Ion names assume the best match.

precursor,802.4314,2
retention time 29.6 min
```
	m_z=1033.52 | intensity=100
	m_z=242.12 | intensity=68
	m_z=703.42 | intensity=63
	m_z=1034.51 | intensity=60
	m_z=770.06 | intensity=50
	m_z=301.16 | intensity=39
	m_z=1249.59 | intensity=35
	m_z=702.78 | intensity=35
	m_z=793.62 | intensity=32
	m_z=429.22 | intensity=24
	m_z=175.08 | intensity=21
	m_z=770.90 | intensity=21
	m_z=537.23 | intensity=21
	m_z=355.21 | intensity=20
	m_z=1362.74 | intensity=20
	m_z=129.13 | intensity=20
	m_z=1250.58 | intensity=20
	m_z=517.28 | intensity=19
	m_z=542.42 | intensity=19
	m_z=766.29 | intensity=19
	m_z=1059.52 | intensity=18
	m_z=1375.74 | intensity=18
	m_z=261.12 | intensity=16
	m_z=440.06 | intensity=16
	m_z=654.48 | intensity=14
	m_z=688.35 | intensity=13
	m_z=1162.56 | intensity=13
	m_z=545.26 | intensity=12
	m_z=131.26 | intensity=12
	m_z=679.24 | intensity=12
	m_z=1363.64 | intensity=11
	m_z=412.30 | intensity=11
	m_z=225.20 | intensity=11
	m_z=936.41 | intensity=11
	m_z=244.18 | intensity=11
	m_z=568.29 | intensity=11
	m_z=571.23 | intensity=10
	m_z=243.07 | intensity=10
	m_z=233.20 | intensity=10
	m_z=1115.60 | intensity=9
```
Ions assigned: 175.08 (y1 +R), 440.06 (y3 +HQ), 537.23 (y4 +P), 679.24 (y6 +AA), 766.29 (y7 +S), 936.41 (y9 +GL), 1033.52 (y10 +P), 517.28 (y10²⁺), 1162.56 (y11 +E), 1249.59 (y12 +S), 1362.74 (y13 +I), 242.12 (b2 +LQ), 355.21 (b3 +I), 571.23 (b5 +SE), 225.20 (b2-NH3), 793.62 (p-H2O²⁺), 1034.51 (y10 isotope), 1250.58 (y12 isotope), 1363.64 (y13 isotope)
First choice: LQISEPGLSAAPHQR
ID confidence: 99%
Modified residues: none
Calculated mass: 1602.8478 Da
Matched intensity: 55%
Cleavages seen: 10 of 14
Observed mass: 1602.848 Da
Termini: one end was not made by the enzyme

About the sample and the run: Enzymatic digestion was performed using trypsin. Fragmentation was carried out by HCD, with Orbitrap Fusion as the instrument. The fragment scans are low resolution (about ±0.5 m/z).